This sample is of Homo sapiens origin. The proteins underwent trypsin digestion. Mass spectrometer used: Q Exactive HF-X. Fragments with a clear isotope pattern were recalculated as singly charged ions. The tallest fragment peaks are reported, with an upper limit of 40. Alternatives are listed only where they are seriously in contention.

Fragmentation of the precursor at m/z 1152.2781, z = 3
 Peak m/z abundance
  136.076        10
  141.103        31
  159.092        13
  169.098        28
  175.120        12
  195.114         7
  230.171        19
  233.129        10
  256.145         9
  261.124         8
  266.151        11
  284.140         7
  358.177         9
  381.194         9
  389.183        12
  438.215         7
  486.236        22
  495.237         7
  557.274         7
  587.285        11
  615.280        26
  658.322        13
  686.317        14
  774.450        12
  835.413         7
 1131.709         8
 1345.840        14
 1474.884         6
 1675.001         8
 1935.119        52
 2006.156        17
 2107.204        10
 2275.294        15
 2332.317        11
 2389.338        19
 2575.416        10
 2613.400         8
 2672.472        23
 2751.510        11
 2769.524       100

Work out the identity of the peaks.
2769.52 is y25; 1935.12 is y16; 141.10 is a2; 169.10 is b2; 615.28 is int. PPYQE; 2672.47 is y24; 486.24 is int. PPYQ; 2389.34 is y22; 230.17 is cleaved tag; 2006.16 is y17; 2275.29 is y20; 686.32 is b6; 1345.84 is y11; 658.32 is a6; 159.09 is immonium W; 774.45 is y8; 389.18 is int. PYQ; 175.12 is y1; 266.15 is b3; 2332.32 is y21; 2751.51 is y25-H2O; 233.13 is int. PY-CO; 2575.42 is y23; 136.08 is immonium Y; 2107.20 is y18; 381.19 is int. PPW; 358.18 is int. PPY; 256.15 is int. PW-CO; 261.12 is int. PY; 1131.71 is y9; 1675.00 is y14; 438.22 is int. PPWG; 557.27 is b5; 495.24 is int. PPWGG; 284.14 is int. PW; 195.11 is int. PP; 1474.88 is y12

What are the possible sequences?
1. APPYQEPPWGGPATAPYSLETLK[TMT6plex]GGTILGTR | 0.99